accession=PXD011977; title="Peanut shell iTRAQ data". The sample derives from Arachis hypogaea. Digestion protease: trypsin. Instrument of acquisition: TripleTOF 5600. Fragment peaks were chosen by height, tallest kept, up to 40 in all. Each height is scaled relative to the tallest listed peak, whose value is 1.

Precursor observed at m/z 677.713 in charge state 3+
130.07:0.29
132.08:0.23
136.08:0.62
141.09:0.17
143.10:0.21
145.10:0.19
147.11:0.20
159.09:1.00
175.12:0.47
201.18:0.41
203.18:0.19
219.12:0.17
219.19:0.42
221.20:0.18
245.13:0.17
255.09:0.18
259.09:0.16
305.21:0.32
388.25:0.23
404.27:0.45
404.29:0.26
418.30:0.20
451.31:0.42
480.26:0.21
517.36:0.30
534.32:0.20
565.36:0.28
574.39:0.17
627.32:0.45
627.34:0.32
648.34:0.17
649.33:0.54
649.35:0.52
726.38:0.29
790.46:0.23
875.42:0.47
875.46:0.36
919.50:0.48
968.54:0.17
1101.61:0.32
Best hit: [+304.2054]-VLGTDELSAYLNK[+304.2054] (99%)
Molecular formula: C77[13C]14H151N21[15N]2O28; Bonds covered: 7 of 12; Observed mass: 2030.117 Da
Peak assignments: 451.31 y1; 565.36 y2; 404.27 b1; 517.36 b2; 574.39 b3; 790.46 b5; 919.50 b6; 1101.61 b8-H2O; 136.08 immonium Y; 305.21 whole tag